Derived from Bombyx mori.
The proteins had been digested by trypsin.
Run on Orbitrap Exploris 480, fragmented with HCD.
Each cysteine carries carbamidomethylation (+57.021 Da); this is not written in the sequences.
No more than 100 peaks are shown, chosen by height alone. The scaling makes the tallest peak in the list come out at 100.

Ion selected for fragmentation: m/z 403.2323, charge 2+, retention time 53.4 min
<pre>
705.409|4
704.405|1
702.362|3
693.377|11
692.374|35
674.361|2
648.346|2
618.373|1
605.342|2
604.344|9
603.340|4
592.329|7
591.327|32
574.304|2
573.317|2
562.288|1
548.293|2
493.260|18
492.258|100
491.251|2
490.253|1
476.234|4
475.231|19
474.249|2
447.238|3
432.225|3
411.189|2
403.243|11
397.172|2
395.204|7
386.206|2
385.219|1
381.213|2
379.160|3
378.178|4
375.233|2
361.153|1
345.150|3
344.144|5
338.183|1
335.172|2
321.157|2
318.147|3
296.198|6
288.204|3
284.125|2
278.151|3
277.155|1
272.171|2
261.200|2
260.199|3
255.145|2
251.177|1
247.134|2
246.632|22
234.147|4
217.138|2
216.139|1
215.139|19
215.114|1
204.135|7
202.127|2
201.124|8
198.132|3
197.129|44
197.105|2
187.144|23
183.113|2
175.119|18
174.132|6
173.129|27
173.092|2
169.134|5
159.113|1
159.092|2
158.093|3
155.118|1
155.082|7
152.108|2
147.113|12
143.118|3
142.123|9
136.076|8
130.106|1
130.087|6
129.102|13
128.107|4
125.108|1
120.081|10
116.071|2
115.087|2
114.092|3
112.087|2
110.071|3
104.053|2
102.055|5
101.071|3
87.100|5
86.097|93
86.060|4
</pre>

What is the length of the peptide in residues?
Residue count: 7.

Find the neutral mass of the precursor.
It is 804.450 Da, since (m/z − 1.00728) × 2 gives that value.

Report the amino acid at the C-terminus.
Residue: arginine (R).

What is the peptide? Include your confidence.
ITVPGYR - firm, 99%

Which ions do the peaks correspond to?
86.097 immonium L/I, 87.100 immonium L/I isotope, 112.087 immonium R-NH3, 136.076 immonium Y, 155.082 internal PG, 158.093 y1-NH3, 173.129 internal TV-CO, 174.132 internal TV-CO isotope, 175.119 y1, 183.113 internal TV-H2O, 187.144 a2, 197.129 b2-H2O, 198.132 b2-H2O isotope, 201.124 internal TV, 202.127 internal TV isotope, 215.139 b2, 246.632 y4^2, 247.134 y4^2 isotope, 296.198 b3-H2O, 318.147 internal PGY, 321.157 y2-NH3, 338.183 y2, 378.178 y3-NH3, 395.204 y3, 474.249 y4-H2O, 475.231 y4-NH3, 476.234 y4-NH3 isotope, 492.258 y4, 493.260 y4 isotope, 574.304 y5-NH3, 591.327 y5, 592.329 y5 isotope, 674.361 y6-H2O, 692.374 y6, 693.377 y6 isotope